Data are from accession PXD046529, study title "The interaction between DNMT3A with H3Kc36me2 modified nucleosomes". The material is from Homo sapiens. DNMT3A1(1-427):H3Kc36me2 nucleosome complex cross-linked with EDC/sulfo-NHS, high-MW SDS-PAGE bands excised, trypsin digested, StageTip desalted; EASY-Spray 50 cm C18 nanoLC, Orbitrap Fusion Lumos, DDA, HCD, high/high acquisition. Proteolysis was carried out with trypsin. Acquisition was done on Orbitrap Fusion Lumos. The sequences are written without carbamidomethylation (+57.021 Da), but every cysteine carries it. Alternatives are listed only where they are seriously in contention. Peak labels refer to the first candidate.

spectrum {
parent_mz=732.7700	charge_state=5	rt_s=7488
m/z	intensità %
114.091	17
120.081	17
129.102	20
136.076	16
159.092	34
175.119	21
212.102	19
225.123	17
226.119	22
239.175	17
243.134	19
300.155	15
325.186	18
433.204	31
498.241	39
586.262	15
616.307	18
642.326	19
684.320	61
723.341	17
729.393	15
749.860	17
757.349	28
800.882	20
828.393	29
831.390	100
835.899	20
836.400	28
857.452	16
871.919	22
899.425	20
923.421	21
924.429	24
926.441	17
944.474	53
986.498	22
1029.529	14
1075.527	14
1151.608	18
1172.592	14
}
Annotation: y6 at 831.39; y5 at 684.32; y7 at 944.47; y4 at 498.24; immonium W at 159.09; y15^2 13C at 836.40; int PQ at 226.12; y1 at 175.12; y15^2 at 835.90; b2 at 243.13; int PQV at 325.19; b2-H2O at 225.12; a1 at 114.09; y13^2 at 749.86; immonium F at 120.08; y9 at 1172.59
Peptide matches:
* [Acetyl]-VTVEHPDKLEEKFPQVAATGDGPDIIFWAHDR [0.35]
Observed mass: 3658.814 Da